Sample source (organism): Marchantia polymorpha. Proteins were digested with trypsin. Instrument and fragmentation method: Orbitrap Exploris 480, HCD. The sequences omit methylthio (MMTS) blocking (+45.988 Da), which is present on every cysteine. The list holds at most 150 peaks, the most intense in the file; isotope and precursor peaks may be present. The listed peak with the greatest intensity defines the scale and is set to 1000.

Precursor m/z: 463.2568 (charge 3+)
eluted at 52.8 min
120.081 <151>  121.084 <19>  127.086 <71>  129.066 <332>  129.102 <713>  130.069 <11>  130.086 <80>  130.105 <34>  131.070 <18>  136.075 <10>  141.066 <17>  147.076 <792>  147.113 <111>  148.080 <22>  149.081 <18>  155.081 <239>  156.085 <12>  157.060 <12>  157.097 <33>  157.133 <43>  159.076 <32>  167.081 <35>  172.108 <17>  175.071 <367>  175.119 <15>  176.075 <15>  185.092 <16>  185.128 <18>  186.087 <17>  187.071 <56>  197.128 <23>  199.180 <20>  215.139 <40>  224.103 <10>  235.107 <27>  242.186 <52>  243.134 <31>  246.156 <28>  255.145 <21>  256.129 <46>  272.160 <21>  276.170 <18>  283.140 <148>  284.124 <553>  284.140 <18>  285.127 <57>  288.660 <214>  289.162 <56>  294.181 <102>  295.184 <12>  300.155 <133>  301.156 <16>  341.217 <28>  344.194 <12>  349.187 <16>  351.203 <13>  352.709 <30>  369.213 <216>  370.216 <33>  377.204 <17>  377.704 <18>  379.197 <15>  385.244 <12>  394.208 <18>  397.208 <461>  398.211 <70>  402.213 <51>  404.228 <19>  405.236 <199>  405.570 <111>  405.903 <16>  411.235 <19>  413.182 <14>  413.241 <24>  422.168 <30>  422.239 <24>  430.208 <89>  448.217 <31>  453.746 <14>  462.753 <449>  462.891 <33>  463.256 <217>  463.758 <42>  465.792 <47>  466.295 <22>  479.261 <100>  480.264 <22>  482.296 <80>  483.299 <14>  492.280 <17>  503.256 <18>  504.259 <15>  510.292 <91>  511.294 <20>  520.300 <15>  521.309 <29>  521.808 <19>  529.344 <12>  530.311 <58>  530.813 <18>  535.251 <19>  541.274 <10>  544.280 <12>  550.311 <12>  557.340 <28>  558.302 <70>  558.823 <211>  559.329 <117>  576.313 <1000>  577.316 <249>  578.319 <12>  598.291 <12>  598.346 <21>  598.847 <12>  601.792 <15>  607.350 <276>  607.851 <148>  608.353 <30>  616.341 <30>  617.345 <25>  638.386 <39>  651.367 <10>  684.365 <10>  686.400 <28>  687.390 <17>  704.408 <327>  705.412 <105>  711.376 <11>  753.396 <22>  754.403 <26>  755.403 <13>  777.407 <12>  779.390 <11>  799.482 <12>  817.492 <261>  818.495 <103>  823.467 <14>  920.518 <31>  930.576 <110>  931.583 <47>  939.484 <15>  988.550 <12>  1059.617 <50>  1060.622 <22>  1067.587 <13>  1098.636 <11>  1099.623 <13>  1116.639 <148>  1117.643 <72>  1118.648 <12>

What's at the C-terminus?
K, lysine.

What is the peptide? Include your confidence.
SSPGEIIKPGQFK (secure, 99%)

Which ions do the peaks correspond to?
576.313: y5+, 147.076: a2+, 129.102: y1-H2O+, 284.124: internal PGE, 397.208: internal PGEI, 175.071: b2+, 704.408: y6+, 607.350: y11++, 817.492: y7+, 577.316: y5+ isotope, 155.081: internal PG, 463.256: precursor+++, 288.660: y5++, 558.823: y10++, 405.236: y11+++, 120.081: Imm-F, 1116.639: y10+, 283.140: internal PGQ, 607.851: y11++ isotope, 559.329: y10++ isotope, 405.570: y11+++ isotope, 147.113: y1+, 930.576: y8+, 705.412: y6+ isotope, 818.495: y7+ isotope, 294.181: y2+, 479.261: y4+, 510.292: internal PGEII, 430.208: internal PGQF, 130.086: y1-NH3+, 1117.643: y10+ isotope, 127.086: internal PG-CO, 398.211: internal PGEI isotope, 530.311: y9++, 285.127: internal PGE isotope, 289.162: y5++ isotope, 187.071: internal GE, 242.186: internal IK, 1059.617: y9+, 931.583: y8+ isotope, 465.792: y8++, 215.139: internal EI-CO, 638.386: internal PGEIIK, 167.081: internal SP-H2O, 130.105: y1-H2O+ isotope, 157.097: internal SP-CO, 159.076: internal GE-CO, 243.134: internal EI, 608.353: y11++ 2nd isotope, 352.709: y6++, 521.309: y9-H2O++, 413.241: internal GEII, 422.239: y3+, 148.080: a2+ isotope, 480.264: y4+ isotope, 1060.622: y9+ isotope, 466.295: y8++ isotope, 598.346: y11-H2O++, 511.294: internal PGEII isotope, 404.228: y3-H2O+, 411.235: internal KPGQ, 521.808: y9-H2O++ isotope, 121.084: Imm-F isotope, 276.170: y2-H2O+, 530.813: y9++ isotope, 186.087: internal GQ, 185.092: internal SP, 405.903: y11+++ 2nd isotope, 176.075: b2+ isotope, 1099.623: y10-NH3+, 156.085: internal PG isotope, 157.060: b2-H2O+, 295.184: y2+ isotope, 1118.648: y10+ 2nd isotope, 344.194: y6-NH3++, 578.319: y5+ 2nd isotope, 598.847: y11-H2O++ isotope, 550.311: y10-NH3++, 1098.636: y10-H2O+
Likely interfering peptide: LADFGQHLQEAR, 3+, precursor 462.24. Ions: 175.119: y1+, 185.128: b2+, 246.156: y2+, 300.155: b3+, 503.256: y4+, 616.341: y5+, 753.396: y6+